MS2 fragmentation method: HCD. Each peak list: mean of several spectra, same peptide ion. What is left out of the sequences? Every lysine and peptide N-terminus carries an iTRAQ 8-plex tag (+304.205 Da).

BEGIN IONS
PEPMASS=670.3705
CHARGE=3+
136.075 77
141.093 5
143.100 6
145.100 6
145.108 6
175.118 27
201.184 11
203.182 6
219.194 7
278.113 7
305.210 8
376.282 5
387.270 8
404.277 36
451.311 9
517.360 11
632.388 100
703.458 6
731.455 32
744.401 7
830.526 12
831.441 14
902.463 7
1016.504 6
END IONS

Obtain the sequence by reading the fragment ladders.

Precursor record: m/z 670.3705 | charge 3+ | neutral mass 2008.090 Da.

y fragments, read from the C-terminus, starting with one water and one proton (19.018):
y1 175.118: +156.100 = R
y3 387.270: +212.152 = possibly L/I + V
y(n) 744.401: +357.131 = an open gap
y(n) 831.441: +87.040 = S
y(n) 902.463: +71.022 = A
y(n) 1016.504: +114.041 = N
Difference between MH+ and the last y ion: 992.59 = an open gap

Here is the b series, read from the N-terminus and starting from a proton (1.007):
b1 404.277: +403.270 = V with the terminal +304.21
b2 517.360: +113.083 = L/I
b3 632.388: +115.028 = D
b4 731.455: +99.067 = V
b5 830.526: +99.071 = V

Across the two ladders, b 830.526 to the complement of y 1016.504: 163.07 = Y

What the steps support is VLDVVYNAS[gap 357.131][gap 212.152]R; they leave the rest open. Leu and Ile weigh the same, so both are written L.

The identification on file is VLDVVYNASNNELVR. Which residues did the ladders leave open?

357.131: NNE, 357.128 by calculation
212.152: LV, 212.152 by calculation
The whole peptide comes to 2008.090 Da, against 2008.090 measured.

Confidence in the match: 99%
Ion assignments: 175.118: y1; 387.270: y3; 744.401: y6; 831.441: y7; 902.463: y8; 1016.504: y9; 404.277: b1; 517.360: b2; 632.388: b3; 731.455: b4; 830.526: b5; 376.282: a1; 703.458: a4; 278.113: internal YN; 136.075: imm. Y; 305.210: intact tag